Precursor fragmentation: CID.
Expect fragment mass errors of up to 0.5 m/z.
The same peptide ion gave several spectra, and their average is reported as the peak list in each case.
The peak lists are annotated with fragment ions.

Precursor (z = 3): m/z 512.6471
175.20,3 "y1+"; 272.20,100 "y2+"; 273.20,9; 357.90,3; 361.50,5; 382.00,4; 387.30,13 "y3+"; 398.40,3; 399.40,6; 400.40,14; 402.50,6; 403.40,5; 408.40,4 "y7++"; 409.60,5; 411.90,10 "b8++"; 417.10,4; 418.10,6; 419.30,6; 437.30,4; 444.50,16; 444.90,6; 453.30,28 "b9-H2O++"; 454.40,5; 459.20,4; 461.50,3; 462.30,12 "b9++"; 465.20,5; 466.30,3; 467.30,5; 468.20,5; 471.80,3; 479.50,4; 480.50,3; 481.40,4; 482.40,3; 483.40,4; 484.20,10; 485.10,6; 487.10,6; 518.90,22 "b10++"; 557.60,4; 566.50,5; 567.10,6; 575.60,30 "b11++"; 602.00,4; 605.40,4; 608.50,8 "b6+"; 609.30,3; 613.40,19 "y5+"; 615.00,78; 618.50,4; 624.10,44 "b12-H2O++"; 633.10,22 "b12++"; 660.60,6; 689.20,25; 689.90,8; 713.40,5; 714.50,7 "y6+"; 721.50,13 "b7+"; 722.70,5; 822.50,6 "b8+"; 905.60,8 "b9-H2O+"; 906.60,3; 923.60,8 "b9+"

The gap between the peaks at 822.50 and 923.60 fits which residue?
The residue matching the gap of 101.10 is threonine (T), residue mass 101.05.

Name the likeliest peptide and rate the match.
GARPLLLTTLIDPR
Conf.: confident, 99%
Could also be: -